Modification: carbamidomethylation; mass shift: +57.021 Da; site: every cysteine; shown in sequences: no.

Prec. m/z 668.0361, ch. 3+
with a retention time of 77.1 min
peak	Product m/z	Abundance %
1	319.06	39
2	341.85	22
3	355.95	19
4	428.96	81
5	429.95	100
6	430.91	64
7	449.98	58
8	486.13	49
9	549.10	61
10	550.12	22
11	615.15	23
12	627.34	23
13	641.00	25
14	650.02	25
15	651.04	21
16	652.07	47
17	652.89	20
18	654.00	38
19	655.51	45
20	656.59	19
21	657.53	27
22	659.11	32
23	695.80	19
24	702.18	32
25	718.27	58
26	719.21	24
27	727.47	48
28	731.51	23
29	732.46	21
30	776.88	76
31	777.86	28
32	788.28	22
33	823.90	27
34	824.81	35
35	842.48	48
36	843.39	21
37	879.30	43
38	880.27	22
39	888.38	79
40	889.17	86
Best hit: LIQ[Deamidated]AIEDLKLDSLVMGSR
Assignment confidence: good
PTMs: deamidation on Q3
Cleavages seen: 7 of 17
Measured neutral mass: 2001.086 Da
Order taken from the database: I5-D11, S12-L13, G16-R18
Ions assigned: 319.06: y3 | 449.98: y4 | 549.10: y5 | 788.28: y14++ | 823.90: y15++ | 888.38: y16++ | 355.95: b3 | 627.34: b11++ | 727.47: b13++ | 776.88: b14++ | 842.48: b15++ | 550.12: y5 13C

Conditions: The peptides result from digestion with trypsin. Peptide fragmentation: CID. Fragment tolerance: 0.5 m/z.